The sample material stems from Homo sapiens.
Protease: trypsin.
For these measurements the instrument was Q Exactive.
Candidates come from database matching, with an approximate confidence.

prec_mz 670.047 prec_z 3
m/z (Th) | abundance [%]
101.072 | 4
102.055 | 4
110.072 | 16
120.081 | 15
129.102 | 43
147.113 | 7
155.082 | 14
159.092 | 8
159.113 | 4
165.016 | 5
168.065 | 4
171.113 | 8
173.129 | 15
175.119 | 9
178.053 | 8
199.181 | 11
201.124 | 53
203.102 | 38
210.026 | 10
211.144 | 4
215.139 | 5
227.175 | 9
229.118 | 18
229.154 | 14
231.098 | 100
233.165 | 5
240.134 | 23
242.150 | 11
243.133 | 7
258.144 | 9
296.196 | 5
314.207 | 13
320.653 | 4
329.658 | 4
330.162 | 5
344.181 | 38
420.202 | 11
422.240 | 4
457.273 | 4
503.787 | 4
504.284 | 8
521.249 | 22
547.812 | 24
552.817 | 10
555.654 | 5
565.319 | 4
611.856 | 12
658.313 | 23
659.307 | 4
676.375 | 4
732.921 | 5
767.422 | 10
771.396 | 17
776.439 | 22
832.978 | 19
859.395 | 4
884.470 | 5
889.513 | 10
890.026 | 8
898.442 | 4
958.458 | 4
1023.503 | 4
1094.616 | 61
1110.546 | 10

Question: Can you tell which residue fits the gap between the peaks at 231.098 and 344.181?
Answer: The gap comes to 113.083. The residue that fits is leucine or isoleucine (L/I), residue mass 113.084.

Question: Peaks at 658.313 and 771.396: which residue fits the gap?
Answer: The gap is 113.083, which matches leucine or isoleucine (L/I), residue mass 113.084.

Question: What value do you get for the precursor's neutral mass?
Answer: Using (m/z − 1.00728) × 3, the mass is 2007.119 Da.

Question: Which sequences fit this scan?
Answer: TEILSLEKPLLLHTGMGR
Match probability: 99%

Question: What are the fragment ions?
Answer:
- 102.055: immonium E
- 110.072: immonium H
- 173.129: int(LS-CO)
- 175.119: y1
- 199.181: int(IL-CO)
- 201.124: int(LS)
- 203.102: a2
- 211.144: int(PL)
- 215.139: int(EI-CO)
- 227.175: int(IL)
- 231.098: b2
- 240.134: int(EK-H2O)
- 243.133: int(EI)
- 258.144: int(EK)
- 296.196: int(ILS-H2O)
- 314.207: int(ILS)
- 320.653: y6-H2O^2+
- 329.658: y6^2+
- 344.181: b3
- 420.202: y4
- 457.273: b4
- 521.249: y5
- 547.812: y10^2+
- 555.654: y15^3+
- 611.856: y11^2+
- 658.313: y6
- 676.375: y12^2+
- 732.921: y13^2+
- 767.422: y14-H2O^2+
- 771.396: y7
- 776.439: y14^2+
- 832.978: y15^2+
- 884.470: y8
- 889.513: y16^2+
- 1094.616: y10